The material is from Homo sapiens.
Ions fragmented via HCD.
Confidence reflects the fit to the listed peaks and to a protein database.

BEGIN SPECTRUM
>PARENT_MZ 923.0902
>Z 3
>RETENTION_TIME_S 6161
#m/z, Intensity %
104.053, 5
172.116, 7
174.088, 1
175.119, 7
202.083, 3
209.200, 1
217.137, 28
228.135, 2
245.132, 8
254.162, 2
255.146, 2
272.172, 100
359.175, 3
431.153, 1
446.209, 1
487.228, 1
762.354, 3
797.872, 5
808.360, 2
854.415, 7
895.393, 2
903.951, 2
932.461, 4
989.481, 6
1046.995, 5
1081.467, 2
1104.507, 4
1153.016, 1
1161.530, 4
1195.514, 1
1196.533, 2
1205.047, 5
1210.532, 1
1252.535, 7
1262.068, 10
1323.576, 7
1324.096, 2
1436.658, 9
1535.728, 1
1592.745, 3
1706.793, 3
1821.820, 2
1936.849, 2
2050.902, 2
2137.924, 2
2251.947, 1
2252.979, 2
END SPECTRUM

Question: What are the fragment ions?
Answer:
175.12	y1+ +R
272.17	y2+ +P
762.35	y14++
797.87	y15++ +A
854.42	y16++ +L
903.95	y17++ +V
932.46	y18++ +G
989.48	y19++ +N
1047.00	y20++ +D
1104.51	y21++ +D
1161.53	y22++ +N
1205.05	y23++ +S
1262.07	y24++ +N
245.13	b2+ +MI
359.18	b3+ +N
446.21	b4+ +S
254.16	y2-H2O+
255.15	y2-NH3+
1153.02	y22-NH3++
1196.53	y23-NH3++
217.14	a2+
174.09	internal NS-CO
202.08	internal NS
228.14	internal IN
431.15	internal NSND
104.05	immonium M

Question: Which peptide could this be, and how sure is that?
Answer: MINSNDDNGVLAGNWSGTYTGGRDPR (firm)

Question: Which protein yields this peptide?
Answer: Protein-glutamine gamma-glutamyltransferase E (TGM3, Q08188), residues 223 to 248.

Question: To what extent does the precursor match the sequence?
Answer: theoretical_mz=923.0878; error=+2.6 ppm.